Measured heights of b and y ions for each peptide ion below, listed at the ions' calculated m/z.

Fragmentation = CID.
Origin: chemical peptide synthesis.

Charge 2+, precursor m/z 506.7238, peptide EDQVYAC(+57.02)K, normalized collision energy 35
147.1128[3.4] [y1]
245.0768[6.4] [b2]
271.1256[0.8] [y4^2]
307.1435[12.6] [y2]
373.1354[3.1] [b3]
378.1806[48.2] [y3]
384.6891[14.9] [y6^2]
442.2025[3.2] [y7^2]
472.2038[12.1] [b4]
541.2439[100.0] [y4]
635.2672[2.1] [b5]
640.3123[14.2] [y5]
706.3043[1.9] [b6]
768.3709[30.4] [y6]
866.3349[5.9] [b7]
883.3978[4.3] [y7]

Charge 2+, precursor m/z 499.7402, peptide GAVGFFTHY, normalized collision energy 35
182.0812[21.6] [y1]
228.1343[14.7] [b3]
285.1557[10.6] [b4]
319.1401[10.2] [y2]
357.6659[2.3] [y5^2]
386.1767[2.7] [y6^2]
409.2032[8.0] [b8^2]
420.1878[13.1] [y3]
432.2242[29.0] [b5]
435.7109[100.0] [y7^2]
471.2294[2.0] [y8^2]
567.2562[50.1] [y4]
579.2925[9.3] [b6]
680.3402[3.2] [b7]
714.3246[29.1] [y5]
771.3461[72.7] [y6]
817.3992[33.2] [b8]
870.4145[8.5] [y7]

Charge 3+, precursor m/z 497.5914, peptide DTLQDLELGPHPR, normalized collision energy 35
175.1190[0.3] [y1]
205.1190[0.6] [y3^2]
217.0819[9.0] [b2]
253.6453[1.6] [y4^2]
272.1717[1.8] [y2]
282.1561[6.7] [y5^2]
330.1660[3.1] [b3]
338.6981[10.4] [y6^2]
403.2194[6.1] [y7^2]
409.2306[0.8] [y3]
458.2245[3.8] [b4]
459.7614[16.8] [y8^2]
506.2834[2.2] [y4]
517.2749[35.5] [y9^2]
563.3049[2.7] [y5]
573.2515[7.8] [b5]
581.3042[54.5] [y10^2]
610.3013[0.2] [b11^2]
637.8462[100.0] [y11^2]
658.8277[0.3] [b12^2]
676.3889[1.3] [y6]
686.3356[0.8] [b6]
688.3701[0.9] [y12^2]
805.4315[0.4] [y7]
815.3781[1.1] [b7]
918.5156[0.2] [y8]
928.4622[0.6] [b8]
985.4836[0.1] [b9]
1033.5425[0.1] [y9]
1082.5364[0.1] [b10]

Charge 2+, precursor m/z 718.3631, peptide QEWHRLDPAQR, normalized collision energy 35
258.1085[0.1] [b2]
303.1775[0.6] [y2]
350.1928[0.1] [y6^2]
369.1775[0.1] [b5^2]
374.2146[0.2] [y3]
425.7196[0.3] [b6^2]
428.2434[0.1] [y7^2]
444.1878[0.2] [b3]
471.2674[99.0] [y4]
496.7729[0.6] [y8^2]
531.7594[0.4] [b8^2]
567.2780[0.4] [b9^2]
581.2466[0.7] [b4]
586.2944[1.7] [y5]
589.8125[8.8] [y9^2]
631.3073[1.3] [b10^2]
654.3338[5.1] [y10^2]
699.3784[2.1] [y6]
737.3478[0.7] [b5]
850.4318[1.1] [b6]
855.4796[0.4] [y7]
965.4588[100.0] [b7]
992.5385[0.1] [y8]
1062.5116[0.1] [b8]
1133.5487[0.2] [b9]
1178.6178[0.2] [y9]
1261.6073[2.3] [b10]
1307.6604[0.1] [y10]

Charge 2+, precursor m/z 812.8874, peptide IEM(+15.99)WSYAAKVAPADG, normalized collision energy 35
243.1339[0.3] [b2]
262.1034[0.5] [y3]
329.1819[0.5] [y7^2]
359.1561[43.5] [y4]
390.1693[3.3] [b3]
400.2191[0.7] [y9^2]
430.1932[9.8] [y5]
525.2667[1.7] [y11^2]
529.2617[3.2] [y6]
576.2487[2.5] [b4]
598.2944[1.3] [b10^2]
618.3064[0.9] [y12^2]
633.8130[1.8] [b11^2]
657.3566[14.5] [y7]
663.2807[4.7] [b5]
682.3394[6.0] [b12^2]
691.8241[9.2] [y13^2]
717.8579[10.7] [b13^2]
728.3937[12.6] [y8]
756.3454[2.0] [y14^2]
775.3714[19.7] [b14^2]
799.4308[12.0] [y9]
826.3440[3.1] [b6]
897.3811[6.1] [b7]
962.4942[11.4] [y10]
968.4182[11.5] [b8]
1049.5262[8.1] [y11]
1096.5132[5.3] [b9]
1195.5817[19.2] [b10]
1235.6055[5.0] [y12]
1266.6188[100.0] [b11]
1363.6715[0.1] [b12]
1382.6409[1.0] [y13]
1434.7086[0.2] [b13]